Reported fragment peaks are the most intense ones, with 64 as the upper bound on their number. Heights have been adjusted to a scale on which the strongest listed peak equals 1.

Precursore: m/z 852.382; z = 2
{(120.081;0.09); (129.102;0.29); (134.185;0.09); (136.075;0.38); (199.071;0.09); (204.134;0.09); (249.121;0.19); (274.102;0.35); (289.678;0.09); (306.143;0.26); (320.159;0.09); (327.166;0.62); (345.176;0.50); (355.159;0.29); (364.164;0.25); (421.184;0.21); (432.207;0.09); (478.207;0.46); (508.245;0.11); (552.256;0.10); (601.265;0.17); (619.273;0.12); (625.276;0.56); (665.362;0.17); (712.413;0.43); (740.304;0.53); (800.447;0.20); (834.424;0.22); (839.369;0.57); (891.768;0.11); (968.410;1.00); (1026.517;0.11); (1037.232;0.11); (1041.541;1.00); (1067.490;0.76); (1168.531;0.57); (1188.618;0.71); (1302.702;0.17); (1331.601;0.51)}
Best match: unassigned
Observed mass: 1702.749 Da

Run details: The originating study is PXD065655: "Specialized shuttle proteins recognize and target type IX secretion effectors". The material is from Flavobacterium johnsoniae. Sample conditions: strain: CJ1827 (streptomycin-resistant derivative of ATCC 17061); material: cell lysate; medium: Casitone Yeast Extract (CYE); extract: anti-GFP co-immunoprecipitation after DSSO cross-linking. The protease here was trypsin. Acquisition instrument: Q Exactive Plus. Processing: isotope clusters collapsed and converted to charge 1; other peaks left as measured.